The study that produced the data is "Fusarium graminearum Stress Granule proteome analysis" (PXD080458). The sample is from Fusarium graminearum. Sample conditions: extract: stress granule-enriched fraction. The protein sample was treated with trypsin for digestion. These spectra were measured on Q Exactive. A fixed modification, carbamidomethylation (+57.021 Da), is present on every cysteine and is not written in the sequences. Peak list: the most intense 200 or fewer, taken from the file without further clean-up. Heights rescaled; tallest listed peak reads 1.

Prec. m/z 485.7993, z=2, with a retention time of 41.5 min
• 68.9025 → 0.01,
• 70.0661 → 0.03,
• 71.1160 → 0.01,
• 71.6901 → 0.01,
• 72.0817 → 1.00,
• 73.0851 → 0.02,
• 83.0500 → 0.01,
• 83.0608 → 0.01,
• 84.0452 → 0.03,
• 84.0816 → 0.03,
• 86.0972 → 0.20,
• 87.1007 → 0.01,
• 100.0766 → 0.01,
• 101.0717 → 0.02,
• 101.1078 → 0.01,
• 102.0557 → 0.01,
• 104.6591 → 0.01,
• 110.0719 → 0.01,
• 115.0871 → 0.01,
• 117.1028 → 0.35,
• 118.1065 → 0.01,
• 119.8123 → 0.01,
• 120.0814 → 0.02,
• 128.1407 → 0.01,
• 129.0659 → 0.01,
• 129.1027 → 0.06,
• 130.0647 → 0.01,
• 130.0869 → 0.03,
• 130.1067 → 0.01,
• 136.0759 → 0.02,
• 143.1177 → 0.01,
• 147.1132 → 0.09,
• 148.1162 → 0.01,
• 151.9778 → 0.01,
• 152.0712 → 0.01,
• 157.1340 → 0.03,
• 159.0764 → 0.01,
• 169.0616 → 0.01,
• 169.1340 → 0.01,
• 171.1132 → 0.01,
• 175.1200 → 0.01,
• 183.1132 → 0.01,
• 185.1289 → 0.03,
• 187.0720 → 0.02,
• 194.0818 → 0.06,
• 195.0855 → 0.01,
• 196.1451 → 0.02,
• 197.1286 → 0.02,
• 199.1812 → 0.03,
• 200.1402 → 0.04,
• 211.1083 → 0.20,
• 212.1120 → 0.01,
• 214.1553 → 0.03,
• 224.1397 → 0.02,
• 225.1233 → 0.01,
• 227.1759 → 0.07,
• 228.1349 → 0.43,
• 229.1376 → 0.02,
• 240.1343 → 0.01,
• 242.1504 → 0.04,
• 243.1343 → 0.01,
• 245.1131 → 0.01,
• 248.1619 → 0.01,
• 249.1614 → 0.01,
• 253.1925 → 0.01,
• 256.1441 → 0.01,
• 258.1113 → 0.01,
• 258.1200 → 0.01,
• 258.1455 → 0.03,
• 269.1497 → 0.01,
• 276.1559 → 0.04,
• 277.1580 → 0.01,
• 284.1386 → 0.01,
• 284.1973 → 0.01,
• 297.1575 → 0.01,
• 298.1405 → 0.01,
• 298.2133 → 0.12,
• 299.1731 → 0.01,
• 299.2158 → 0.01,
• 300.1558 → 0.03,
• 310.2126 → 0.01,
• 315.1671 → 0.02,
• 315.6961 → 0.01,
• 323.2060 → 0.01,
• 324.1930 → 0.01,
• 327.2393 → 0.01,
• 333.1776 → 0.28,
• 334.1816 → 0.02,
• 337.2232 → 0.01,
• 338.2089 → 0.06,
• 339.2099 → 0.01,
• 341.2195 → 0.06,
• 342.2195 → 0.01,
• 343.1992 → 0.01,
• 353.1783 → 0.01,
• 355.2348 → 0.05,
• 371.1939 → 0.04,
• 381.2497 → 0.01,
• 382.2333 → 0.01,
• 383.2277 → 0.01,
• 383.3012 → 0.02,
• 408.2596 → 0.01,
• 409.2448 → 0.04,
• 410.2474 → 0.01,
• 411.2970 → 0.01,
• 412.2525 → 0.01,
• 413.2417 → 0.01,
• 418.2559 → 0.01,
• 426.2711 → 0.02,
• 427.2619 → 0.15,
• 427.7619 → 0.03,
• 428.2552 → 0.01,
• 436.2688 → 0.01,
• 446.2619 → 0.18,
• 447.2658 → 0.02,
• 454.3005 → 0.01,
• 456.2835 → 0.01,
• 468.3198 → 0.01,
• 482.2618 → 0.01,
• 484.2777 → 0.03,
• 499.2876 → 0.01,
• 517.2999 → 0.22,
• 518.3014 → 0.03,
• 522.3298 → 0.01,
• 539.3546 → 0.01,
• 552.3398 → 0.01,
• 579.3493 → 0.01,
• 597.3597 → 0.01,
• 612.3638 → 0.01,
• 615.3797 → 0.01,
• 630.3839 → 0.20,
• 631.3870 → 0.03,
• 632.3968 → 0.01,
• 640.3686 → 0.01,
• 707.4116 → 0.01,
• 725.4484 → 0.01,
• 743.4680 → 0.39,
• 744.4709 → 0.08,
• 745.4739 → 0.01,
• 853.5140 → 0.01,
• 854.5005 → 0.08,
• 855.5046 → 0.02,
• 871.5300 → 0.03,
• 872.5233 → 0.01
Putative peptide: VQLLAIGEK, probability 99%
Mods: none | Chemical formula: C44H79N11O13 | Monoisotopic mass: 969.5859 Da | Precursor error: -1.9 ppm | Share of listed intensity explained: 82% | Organism: Gibberella zeae | Neutral mass: 969.584 Da | Residues whose order the peaks leave open: none
Identified fragments: [(72.0817, "Imm-V"), (73.0851, "Imm-V isotope"), (84.0452, "Imm-E-H2O"), (84.0816, "Imm-K-NH3"), (86.0972, "Imm-L/I"), (87.1007, "Imm-L/I isotope"), (101.0717, "Imm-Q"), (101.1078, "Imm-K"), (102.0557, "Imm-E"), (129.1027, "y1-H2O+"), (130.0869, "y1-NH3+"), (130.1067, "y1-H2O+ isotope"), (143.1177, "internal IG-CO"), (147.1132, "y1+"), (148.1162, "y1+ isotope"), (157.1340, "internal LA-CO"), (159.0764, "internal GE-CO"), (169.0616, "internal GE-H2O"), (171.1132, "internal IG"), (185.1289, "internal LA"), (187.0720, "internal GE"), (199.1812, "internal LL-CO"), (200.1402, "a2+"), (211.1083, "b2-NH3+"), (212.1120, "b2-NH3+ isotope"), (214.1553, "internal QL-CO"), (227.1759, "internal LL"), (228.1349, "b2+"), (229.1376, "b2+ isotope"), (242.1504, "internal QL"), (258.1455, "y2-H2O+"), (276.1559, "y2+"), (277.1580, "y2+ isotope"), (298.2133, "internal LLA"), (299.2158, "internal LLA isotope"), (300.1558, "internal IGE"), (315.1671, "y3-H2O+"), (315.6961, "y6++"), (323.2060, "b3-H2O+"), (324.1930, "b3-NH3+"), (333.1776, "y3+"), (334.1816, "y3+ isotope"), (341.2195, "b3+"), (342.2195, "b3+ isotope"), (355.2348, "internal QLL"), (371.1939, "internal AIGE"), (411.2970, "internal LLAI"), (426.2711, "internal QLLA"), (427.2619, "y8-H2O++"), (427.7619, "y8-H2O++ isotope"), (428.2552, "y4-H2O+"), (436.2688, "y8++"), (446.2619, "y4+"), (447.2658, "y4+ isotope"), (454.3005, "b4+"), (499.2876, "y5-H2O+"), (517.2999, "y5+"), (518.3014, "y5+ isotope"), (630.3839, "y6+"), (631.3870, "y6+ isotope"), (743.4680, "y7+"), (744.4709, "y7+ isotope"), (745.4739, "y7+ 2nd isotope"), (853.5140, "y8-H2O+"), (854.5005, "y8-NH3+"), (855.5046, "y8-NH3+ isotope"), (871.5300, "y8+")]